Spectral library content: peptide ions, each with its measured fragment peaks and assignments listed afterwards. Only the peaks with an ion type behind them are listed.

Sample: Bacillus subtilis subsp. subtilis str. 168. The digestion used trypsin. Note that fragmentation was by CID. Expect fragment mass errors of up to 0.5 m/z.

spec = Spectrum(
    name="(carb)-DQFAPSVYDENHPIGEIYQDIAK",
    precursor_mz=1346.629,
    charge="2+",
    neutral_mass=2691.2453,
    peak_list={417.15: (0.05, "b3-NH3"), 428.39: (0.04, "y4-H2O"), 434.17: (0.13, "b3"), 737.33: (0.16, "y6"), 738.52: (0.06, "y6 iso1"), 850.61: (0.06, "y7"), 1036.64: (0.14, "y9"), 1094.85: (1.00, "y19²⁺"), 1130.18: (0.21, "y20²⁺"), 1149.73: (0.04, "y10"), 1195.51: (0.06, "b10"), 1229.70: (0.05, "y11-NH3"), 1246.66: (0.65, "y11"), 1247.75: (0.32, "y11 iso1"), 1268.02: (0.22, "y22²⁺"), 1383.79: (0.14, "y12"), 1429.59: (0.08, "b12-NH3"), 1430.62: (0.04, "b12-NH3 iso1"), 1446.79: (0.10, "b12"), 1447.62: (0.07, "b12 iso1"), 1609.00: (0.04, "y14-H2O"), 1609.87: (0.05, "y14-NH3"), 1626.94: (0.15, "y14"), 1627.99: (0.14, "y14 iso1"), 1842.77: (0.06, "b16"), 1843.78: (0.05, "b16 iso1"), 1904.92: (0.28, "y16"), 1905.89: (0.11, "y16 iso1"), 1938.85: (0.05, "b17-NH3")}
)
Confidence: probable, 85%